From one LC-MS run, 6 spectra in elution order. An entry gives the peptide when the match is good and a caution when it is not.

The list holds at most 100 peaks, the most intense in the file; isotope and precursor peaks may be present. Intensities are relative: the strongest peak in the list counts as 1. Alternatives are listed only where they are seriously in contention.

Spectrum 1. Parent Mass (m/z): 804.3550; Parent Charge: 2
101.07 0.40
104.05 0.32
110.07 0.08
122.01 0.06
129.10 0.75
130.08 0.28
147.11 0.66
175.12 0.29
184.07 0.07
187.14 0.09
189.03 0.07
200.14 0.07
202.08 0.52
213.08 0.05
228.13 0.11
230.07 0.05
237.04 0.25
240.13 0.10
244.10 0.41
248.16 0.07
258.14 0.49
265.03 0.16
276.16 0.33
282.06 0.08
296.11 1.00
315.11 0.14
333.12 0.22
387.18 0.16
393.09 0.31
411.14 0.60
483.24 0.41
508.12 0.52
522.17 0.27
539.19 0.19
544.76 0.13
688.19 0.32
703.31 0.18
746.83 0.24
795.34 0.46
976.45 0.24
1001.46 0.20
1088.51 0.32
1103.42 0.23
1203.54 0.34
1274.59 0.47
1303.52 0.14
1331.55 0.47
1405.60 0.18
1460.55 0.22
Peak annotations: 104.05 immonium M, 130.08 y1-NH3, 147.11 y1, 184.07 b2-H2O, 202.08 b2, 258.14 y2-H2O, 276.16 y2, 315.11 b3-H2O, 333.12 b3, 387.18 y3-H2O, 544.76 y9++, 703.31 y12++, 746.83 y13++, 795.34 precursor-NH3++, 1088.51 y9, 1103.42 b10, 1203.54 y10, 1274.59 y11, 1331.55 b12, 1405.60 y12
Candidate: NSMADSPRDEVEEK as its M+1 isotope
Match confidence: firm

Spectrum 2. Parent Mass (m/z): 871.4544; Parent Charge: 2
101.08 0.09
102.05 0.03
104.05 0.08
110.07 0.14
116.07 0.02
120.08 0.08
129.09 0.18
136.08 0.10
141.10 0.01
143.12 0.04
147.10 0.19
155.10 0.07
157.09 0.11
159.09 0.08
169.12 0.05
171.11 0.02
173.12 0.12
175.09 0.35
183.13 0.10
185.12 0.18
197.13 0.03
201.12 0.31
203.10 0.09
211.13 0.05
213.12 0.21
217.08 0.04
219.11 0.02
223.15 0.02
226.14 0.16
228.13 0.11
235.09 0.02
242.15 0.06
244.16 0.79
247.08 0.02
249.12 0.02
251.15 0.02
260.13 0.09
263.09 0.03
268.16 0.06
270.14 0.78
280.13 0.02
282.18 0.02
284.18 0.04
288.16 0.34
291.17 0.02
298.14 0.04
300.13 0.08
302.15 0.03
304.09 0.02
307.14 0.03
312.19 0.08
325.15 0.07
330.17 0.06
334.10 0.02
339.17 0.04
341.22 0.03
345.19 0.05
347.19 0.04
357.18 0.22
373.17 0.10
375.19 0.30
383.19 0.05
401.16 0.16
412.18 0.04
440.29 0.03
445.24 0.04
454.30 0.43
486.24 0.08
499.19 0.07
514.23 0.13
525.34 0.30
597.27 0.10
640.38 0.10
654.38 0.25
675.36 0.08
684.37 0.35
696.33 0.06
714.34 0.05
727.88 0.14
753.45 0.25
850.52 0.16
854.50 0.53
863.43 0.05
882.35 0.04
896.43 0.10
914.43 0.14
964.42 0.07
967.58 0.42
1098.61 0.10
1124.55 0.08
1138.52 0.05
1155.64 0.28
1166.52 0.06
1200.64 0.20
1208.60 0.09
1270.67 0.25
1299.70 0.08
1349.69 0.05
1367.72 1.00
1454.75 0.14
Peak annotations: 104.05 immonium M, 201.12 int(SL), 244.16 y2, 280.13 int(EAP-H2O), 282.18 int(APL), 288.16 b3, 298.14 int(EAP), 302.15 int(GML), 304.09 int(DGM), 330.17 int(TVE), 347.19 a4, 357.18 b4-H2O, 375.19 b4, 454.30 y4, 514.23 int(PDGML), 525.34 y5, 654.38 y6, 675.36 y13-H2O++, 684.37 y13++, 727.88 y14++, 753.45 y7, 854.50 y8, 967.58 y9, 1098.61 y10, 1155.64 y11, 1270.67 y12, 1367.72 y13, 1454.75 y14
Candidate: SSLSPDGMLTVEAPLPK
Match confidence: firm

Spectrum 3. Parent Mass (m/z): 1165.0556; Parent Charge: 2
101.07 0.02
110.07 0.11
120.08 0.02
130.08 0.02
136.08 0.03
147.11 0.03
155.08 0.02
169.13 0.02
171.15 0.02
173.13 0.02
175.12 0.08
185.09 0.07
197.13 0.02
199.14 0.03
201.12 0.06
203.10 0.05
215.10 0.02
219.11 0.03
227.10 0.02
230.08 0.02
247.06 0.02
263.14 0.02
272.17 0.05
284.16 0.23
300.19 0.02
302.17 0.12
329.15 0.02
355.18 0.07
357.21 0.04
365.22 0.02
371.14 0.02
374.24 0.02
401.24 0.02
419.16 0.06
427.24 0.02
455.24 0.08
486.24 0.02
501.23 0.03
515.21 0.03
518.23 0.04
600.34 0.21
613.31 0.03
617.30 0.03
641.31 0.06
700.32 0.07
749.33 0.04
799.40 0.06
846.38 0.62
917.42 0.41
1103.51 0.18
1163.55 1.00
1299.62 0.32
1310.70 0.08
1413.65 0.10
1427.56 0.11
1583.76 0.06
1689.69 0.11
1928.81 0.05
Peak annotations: 101.07 immonium Q, 130.08 y1-NH3, 147.11 y1, 169.13 int(PV-CO), 171.15 int(VV-CO), 173.13 int(TV-CO), 185.09 b2-H2O, 197.13 int(PV), 199.14 int(VV), 201.12 int(TV), 203.10 b2, 227.10 int(PE), 230.08 int(ND), 247.06 int(PC[Methylthio]), 284.16 b3-H2O, 300.19 int(TVV), 302.17 b3, 329.15 int(VND), 355.18 int(WAP), 357.21 y3-NH3, 374.24 y3, 401.24 b4, 600.34 y5, 641.31 y11-H2O++, 749.33 y6, 846.38 y7, 917.42 y8, 1103.51 y9, 1299.62 y11, 1413.65 y12, 1583.76 y14
Candidate: TTVVNDN[Deamidated]GLNPVWAPC[Methylthio]PEQVK as its M+1 isotope
Match confidence: fair
Could also be: TTVVN[Deamidated]DNGLNPVWAPC[Methylthio]PEQVK as its M+1 isotope (speculative)

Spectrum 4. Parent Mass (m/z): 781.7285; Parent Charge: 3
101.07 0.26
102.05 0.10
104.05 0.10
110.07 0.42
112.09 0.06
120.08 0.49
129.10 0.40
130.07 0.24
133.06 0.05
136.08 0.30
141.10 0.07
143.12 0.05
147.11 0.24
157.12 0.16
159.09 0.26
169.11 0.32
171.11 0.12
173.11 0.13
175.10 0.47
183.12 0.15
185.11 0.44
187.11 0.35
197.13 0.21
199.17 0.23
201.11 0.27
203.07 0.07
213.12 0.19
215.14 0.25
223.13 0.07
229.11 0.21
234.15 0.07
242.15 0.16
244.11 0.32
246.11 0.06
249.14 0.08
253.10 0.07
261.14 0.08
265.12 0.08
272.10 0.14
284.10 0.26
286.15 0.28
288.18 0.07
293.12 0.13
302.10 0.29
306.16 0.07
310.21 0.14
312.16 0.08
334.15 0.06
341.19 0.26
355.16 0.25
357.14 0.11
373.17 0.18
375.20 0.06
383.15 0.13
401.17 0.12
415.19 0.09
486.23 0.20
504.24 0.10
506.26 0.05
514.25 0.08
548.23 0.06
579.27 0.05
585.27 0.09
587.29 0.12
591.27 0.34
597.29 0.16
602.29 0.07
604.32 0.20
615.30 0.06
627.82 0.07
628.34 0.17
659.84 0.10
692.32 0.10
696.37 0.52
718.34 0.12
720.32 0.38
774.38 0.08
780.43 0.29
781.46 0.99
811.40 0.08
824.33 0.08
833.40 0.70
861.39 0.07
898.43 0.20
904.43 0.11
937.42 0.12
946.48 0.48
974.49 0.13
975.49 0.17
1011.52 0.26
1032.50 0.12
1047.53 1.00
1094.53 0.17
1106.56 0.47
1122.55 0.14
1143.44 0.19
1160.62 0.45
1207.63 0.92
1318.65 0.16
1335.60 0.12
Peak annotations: 101.07 immonium Q, 110.07 immonium H, 120.08 immonium F, 147.11 y1, 203.07 b2, 234.15 y2, 486.23 y4, 506.26 y9++, 604.32 y11++, 659.84 y12-NH3++, 696.37 y6, 811.40 y7, 898.43 y8, 1011.52 y9, 1207.63 y11, 1318.65 y12-NH3
Candidate: DSSGNFTLALQPVISDPIHDSK as its M+2 isotope
Match confidence: good

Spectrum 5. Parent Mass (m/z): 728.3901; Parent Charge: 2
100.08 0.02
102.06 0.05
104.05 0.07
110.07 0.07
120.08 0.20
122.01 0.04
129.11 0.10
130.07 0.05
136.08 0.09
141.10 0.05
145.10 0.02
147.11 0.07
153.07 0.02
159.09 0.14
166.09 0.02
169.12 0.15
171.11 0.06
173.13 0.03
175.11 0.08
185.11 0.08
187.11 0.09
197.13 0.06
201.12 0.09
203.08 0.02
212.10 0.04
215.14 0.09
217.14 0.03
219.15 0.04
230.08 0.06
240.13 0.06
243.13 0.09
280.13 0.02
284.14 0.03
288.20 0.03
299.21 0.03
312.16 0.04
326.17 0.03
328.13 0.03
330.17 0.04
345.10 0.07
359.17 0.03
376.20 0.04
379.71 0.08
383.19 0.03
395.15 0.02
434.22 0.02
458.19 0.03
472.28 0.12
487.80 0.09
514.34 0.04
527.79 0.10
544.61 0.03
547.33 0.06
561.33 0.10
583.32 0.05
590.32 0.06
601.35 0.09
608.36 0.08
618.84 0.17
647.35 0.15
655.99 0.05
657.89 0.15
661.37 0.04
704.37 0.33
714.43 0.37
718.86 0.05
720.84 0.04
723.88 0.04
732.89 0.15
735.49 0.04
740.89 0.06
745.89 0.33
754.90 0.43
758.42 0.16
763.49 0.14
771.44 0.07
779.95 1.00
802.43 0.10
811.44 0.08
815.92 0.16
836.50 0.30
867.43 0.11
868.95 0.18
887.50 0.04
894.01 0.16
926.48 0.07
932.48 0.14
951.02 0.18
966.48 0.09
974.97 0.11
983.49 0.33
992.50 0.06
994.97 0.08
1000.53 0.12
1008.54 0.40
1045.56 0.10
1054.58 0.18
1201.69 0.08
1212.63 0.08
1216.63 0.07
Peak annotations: 102.06 immonium E, 159.09 immonium W, 215.14 a2, 243.13 b2, 312.16 b3-H2O, 330.17 b3, 383.19 b4-H2O, 472.28 y4, 527.79 y8++, 771.44 y6, 983.49 b8, 1054.58 y8, 1212.63 y10
Candidate: LESAPWWLPVEK as its M+1 isotope
Match confidence: speculative

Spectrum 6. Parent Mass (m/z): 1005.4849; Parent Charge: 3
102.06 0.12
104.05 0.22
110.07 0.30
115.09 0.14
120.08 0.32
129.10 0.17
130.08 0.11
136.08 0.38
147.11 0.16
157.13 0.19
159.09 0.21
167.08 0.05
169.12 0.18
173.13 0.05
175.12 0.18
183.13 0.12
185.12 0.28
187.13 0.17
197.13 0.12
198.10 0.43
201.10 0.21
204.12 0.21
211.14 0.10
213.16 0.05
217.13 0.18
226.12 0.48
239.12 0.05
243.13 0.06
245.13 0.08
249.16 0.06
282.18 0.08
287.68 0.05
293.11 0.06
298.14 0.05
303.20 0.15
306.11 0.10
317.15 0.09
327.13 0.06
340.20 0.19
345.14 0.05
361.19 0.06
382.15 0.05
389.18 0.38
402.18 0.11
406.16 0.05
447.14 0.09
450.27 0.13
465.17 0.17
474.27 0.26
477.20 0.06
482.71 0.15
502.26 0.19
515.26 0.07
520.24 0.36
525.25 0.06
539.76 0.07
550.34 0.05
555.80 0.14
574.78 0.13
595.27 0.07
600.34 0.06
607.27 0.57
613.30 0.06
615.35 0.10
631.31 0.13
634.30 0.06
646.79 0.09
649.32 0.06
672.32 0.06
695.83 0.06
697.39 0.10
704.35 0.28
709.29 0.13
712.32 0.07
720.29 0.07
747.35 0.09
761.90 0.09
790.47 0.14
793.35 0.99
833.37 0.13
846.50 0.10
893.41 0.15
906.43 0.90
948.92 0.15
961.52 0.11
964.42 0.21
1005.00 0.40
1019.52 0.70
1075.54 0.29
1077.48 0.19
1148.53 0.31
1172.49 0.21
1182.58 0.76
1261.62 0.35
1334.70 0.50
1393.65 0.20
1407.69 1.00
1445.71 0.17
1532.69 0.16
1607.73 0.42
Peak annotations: 104.05 immonium M, 110.07 immonium H, 120.08 immonium F, 136.08 immonium Y, 157.13 a2, 175.12 y1, 217.13 int(PF-CO), 226.12 int(PQ), 245.13 int(PF), 282.18 b3, 389.18 int(PQY), 406.16 y3-NH3, 465.17 int(PHDD), 520.24 y4, 574.78 b11++, 607.27 y5, 615.35 int(PQYII), 631.31 b12++, 695.83 y11-NH3++, 704.35 y11++, 709.29 int(PFPHDD), 747.35 b14++, 793.35 y6, 893.41 b8, 906.43 y7, 1019.52 y8, 1148.53 b11, 1182.58 y9, 1261.62 b12, 1407.69 y11, 1607.73 b15
Candidate: ALPFPHDDPSALMTNPQYIIWSPVC[Methylthio]R
Match confidence: firm

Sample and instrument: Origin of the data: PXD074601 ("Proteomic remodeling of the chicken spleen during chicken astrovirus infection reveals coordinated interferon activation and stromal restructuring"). Species: Gallus gallus. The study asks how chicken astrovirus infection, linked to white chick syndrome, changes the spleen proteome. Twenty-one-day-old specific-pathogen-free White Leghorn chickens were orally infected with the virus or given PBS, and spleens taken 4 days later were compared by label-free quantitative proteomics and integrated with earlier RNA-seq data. Recorded for this sample: strain: specific-pathogen-free White Leghorn; material: spleen; time: 4 days post-infection. Digestion was done with trypsin. MS instrument: Q Exactive.